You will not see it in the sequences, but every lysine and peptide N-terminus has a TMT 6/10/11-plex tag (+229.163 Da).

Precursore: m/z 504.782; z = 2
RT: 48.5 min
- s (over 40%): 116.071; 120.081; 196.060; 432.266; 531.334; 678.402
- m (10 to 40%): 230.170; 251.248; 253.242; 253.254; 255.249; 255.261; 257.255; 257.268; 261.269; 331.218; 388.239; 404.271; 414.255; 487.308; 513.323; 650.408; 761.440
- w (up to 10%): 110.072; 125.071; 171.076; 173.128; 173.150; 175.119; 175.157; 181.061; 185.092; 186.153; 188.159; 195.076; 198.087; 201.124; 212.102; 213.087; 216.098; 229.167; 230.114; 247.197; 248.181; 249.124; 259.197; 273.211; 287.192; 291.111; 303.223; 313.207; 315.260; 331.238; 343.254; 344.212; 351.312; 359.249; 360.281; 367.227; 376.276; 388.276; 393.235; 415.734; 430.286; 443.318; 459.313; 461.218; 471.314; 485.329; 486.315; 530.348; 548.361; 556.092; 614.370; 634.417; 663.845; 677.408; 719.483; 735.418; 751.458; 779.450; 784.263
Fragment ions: y1 +P = 116.07, y2 +N = 230.11, b1 +T = 331.22, b2 +T = 432.27, b3 +V = 531.33, b4 +F = 678.40, b5 +T = 779.45, y2-H2O = 212.10, y2-NH3 = 213.09, b2-H2O = 414.26, b3-H2O = 513.32, b5-H2O = 761.44, a1 = 303.22, a2 = 404.27, a4 = 650.41, a5 = 751.46, int TV-CO = 173.13, int TN-H2O = 198.09, int TV = 201.12, int TN = 216.10, int FT = 249.12, Imm-F = 120.08, tag ion = 230.17
Assignment: TTVFTNP (99%)
Modified residues: only the fixed ones; Matched intensity: 60%; Backbone bonds with an ion: 6 of 6; Source protein: Protein DJ-1 B (KIW84_056706, A0A9D4X3Y5); Residues the ladder does not order: none

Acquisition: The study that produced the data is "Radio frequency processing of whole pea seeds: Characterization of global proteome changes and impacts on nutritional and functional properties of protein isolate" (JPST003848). The sample was sourced from Lathyrus oleraceus subsp. oleraceus. Recorded for this sample: material: seed protein isolate. Digested with trypsin. These spectra were measured on Q Exactive.